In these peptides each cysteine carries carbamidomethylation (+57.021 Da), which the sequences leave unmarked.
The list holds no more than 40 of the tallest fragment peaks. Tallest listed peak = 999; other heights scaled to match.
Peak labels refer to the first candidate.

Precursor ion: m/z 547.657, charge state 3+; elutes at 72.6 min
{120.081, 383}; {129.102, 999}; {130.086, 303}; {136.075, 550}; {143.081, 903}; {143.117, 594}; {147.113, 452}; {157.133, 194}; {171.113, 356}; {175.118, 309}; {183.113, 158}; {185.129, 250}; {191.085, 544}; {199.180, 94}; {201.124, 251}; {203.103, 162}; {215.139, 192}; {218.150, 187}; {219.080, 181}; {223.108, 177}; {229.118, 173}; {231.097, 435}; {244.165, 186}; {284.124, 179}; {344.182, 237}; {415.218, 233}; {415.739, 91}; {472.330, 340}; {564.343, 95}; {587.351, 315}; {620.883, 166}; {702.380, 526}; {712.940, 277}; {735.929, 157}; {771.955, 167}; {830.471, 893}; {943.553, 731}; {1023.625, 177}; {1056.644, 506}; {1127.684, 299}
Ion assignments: 175.118 y1; 472.330 y4; 587.351 y5; 702.380 y6; 830.471 y7; 415.739 y7++; 943.553 y8; 1056.644 y9; 1127.684 y10; 564.343 y10++; 620.883 y11++; 735.929 y13++; 171.113 b2; 143.117 a2; 244.165 a3; 157.133 int(LA-CO); 185.129 int(LA); 201.124 int(DI-CO); 203.103 int(TE-CO); 229.118 int(DI); 231.097 int(TE); 344.182 int(TEL); 415.218 int(ATEL)
Suggested sequence: VATELALIKDDILAR, probability 0.99
Elemental formula: C73H129N19O23
Matched intensity: 56%
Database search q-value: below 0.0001
Neutral mass: 1639.949 Da
Stretches of unproven order: V1-A2, T3-E4, I12-A14

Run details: The origin of the sample is Dreissena polymorpha. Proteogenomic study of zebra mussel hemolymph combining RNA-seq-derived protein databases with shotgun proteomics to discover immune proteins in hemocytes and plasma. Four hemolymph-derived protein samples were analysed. Digest: trypsin. The mass spectrometer used for acquisition was Q Exactive.